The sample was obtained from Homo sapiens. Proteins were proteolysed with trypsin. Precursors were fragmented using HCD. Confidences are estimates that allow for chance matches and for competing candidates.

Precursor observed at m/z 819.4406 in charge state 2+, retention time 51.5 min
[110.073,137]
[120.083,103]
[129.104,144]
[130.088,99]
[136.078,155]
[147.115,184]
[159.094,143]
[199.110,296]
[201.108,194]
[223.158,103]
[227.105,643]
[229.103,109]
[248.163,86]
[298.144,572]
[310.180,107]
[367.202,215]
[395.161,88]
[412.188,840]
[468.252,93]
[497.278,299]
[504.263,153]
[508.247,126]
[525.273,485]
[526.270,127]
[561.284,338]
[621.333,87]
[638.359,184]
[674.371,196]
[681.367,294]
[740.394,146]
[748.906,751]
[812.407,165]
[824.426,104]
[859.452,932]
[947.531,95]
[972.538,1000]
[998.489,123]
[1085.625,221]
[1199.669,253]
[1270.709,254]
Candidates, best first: {"[Acetyl]-VPEANILGQIGHGYK": "99%"}
Theoretical neutral mass: 1636.8573 Da | Error: +5.7 ppm | Explained intensity: 78% | Bond coverage: 12 of 14 | Order taken from the database: P2-E3, G8-Q9
Ions assigned: 972.54 is y(9), 859.45 is y(8), 412.19 is PEAN internal, 748.91 is y(14) 2+, 227.11 is PE internal, 298.14 is PEA internal, 525.27 is PEANI internal, 561.28 is y(5), 199.11 is PE-CO internal, 1270.71 is y(12), 1199.67 is y(11), 1085.63 is y(10), 367.20 is y(3), 674.37 is y(6), 638.36 is PEANIL internal, 147.12 is y(1), 136.08 is immonium Y, 504.26 is y(4), 740.39 is y(14)-NH3 2+, 129.10 is y(1)-H2O, 110.07 is immonium H, 310.18 is y(2), 130.09 is y(1)-NH3